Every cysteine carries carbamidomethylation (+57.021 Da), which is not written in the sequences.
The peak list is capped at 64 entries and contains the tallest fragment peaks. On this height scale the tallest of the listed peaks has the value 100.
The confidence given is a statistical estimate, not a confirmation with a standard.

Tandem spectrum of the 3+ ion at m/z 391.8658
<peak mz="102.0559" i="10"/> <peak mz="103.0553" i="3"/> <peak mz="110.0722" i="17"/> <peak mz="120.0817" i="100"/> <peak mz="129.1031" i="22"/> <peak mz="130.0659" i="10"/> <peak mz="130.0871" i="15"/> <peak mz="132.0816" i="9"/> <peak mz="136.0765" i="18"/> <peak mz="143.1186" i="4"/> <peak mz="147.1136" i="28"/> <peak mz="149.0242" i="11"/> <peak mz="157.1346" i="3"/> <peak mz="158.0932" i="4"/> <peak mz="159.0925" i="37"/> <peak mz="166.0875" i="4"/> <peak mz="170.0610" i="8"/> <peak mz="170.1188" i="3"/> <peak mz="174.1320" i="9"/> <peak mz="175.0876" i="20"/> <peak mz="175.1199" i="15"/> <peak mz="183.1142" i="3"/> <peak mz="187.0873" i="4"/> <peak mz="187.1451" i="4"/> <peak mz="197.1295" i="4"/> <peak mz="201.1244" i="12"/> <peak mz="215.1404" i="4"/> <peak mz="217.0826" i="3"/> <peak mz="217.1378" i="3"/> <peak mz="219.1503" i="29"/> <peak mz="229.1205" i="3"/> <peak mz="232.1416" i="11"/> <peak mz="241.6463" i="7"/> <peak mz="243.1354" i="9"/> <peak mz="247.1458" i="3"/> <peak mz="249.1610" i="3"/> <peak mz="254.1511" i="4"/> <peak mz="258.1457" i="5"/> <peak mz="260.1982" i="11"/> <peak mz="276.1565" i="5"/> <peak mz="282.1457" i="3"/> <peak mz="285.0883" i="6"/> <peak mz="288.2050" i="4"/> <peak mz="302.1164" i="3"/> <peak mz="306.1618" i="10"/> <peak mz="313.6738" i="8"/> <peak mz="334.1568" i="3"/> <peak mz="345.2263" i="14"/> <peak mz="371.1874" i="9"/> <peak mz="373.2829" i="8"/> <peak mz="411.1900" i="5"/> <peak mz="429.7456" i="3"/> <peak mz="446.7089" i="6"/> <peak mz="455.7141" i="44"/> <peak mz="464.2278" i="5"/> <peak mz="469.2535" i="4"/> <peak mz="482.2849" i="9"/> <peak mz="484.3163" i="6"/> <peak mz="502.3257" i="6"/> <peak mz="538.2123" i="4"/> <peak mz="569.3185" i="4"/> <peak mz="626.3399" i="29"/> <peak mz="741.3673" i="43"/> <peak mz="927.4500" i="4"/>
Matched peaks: {"175.1199": "y1 +R", "232.1416": "y2 +G", "345.2263": "y3 +L", "482.2849": "y4 +H", "241.6463": "y4++", "569.3185": "y5 +S", "626.3399": "y6 +G", "313.6738": "y6++", "741.3673": "y7 +D", "371.1874": "y7++", "927.4500": "y8 +W", "464.2278": "y8++", "247.1458": "b2 +VF", "158.0932": "y1-NH3", "276.1565": "y5-H2O++", "455.7141": "y8-NH3++", "219.1503": "a2", "302.1164": "internal WD", "306.1618": "internal FW-CO", "334.1568": "internal FW", "110.0722": "imm H", "120.0817": "imm F", "159.0925": "imm W"}
Ranking:
1. VFWDGSHLGR: 99%
Modifications: none
Formula: C54H76N16O14
Calculated mass: 1172.5727 Da
Precursor error: +2.4 ppm
Cleavages seen: 8 of 9
Protein's organism: Homo sapiens
Precursor neutral mass: 1172.576 Da
Residues the ladder does not order: V1-F2

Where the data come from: The sample was prepared from Homo sapiens. Conditions of this sample: material: kidney tissue; method: LC-MS/MS, Q Exactive HF. The digest was prepared with trypsin. Which fragmentation method? HCD.